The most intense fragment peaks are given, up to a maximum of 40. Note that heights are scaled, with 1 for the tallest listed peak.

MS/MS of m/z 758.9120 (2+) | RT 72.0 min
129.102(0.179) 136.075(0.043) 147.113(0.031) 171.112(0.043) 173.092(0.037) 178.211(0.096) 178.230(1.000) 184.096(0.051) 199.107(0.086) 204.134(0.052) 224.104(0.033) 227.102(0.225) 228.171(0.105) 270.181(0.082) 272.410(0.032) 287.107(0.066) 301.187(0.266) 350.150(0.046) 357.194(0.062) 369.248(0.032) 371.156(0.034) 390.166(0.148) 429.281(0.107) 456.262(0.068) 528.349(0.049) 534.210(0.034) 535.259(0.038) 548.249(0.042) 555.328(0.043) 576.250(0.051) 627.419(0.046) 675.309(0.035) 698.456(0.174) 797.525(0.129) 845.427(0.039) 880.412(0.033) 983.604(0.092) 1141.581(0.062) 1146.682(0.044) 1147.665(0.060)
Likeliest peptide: GSPEYWVAVVKPGK
Assignment confidence: very strong, 99%
PTMs: none | Calculated mass: 1515.8086 Da | Matched intensity: 44% | Backbone bonds with an ion: 10 of 13 | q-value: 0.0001 | Order not fixed by the main ion series: G1-E4
Assigned peaks: 147.113: y1, 204.134: y2, 301.187: y3, 429.281: y4, 528.349: y5, 627.419: y6, 698.456: y7, 797.525: y8, 983.604: y9, 371.156: b4, 129.102: y1-H2O, 224.104: b3-H2O, 270.181: VAV internal, 357.194: WVA internal, 369.248: VAVV internal, 390.166: PEY internal, 456.262: WVAV internal, 576.250: PEYW internal, 675.309: PEYWV internal, 136.075: immonium Y

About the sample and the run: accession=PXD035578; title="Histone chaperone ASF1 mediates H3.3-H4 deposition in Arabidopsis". Source organism: Arabidopsis thaliana. Sample details: strain: Col-0; method: IP-MS, 140 min gradient, Orbitrap. The protein sample was treated with trypsin for digestion. The fragments were produced by HCD.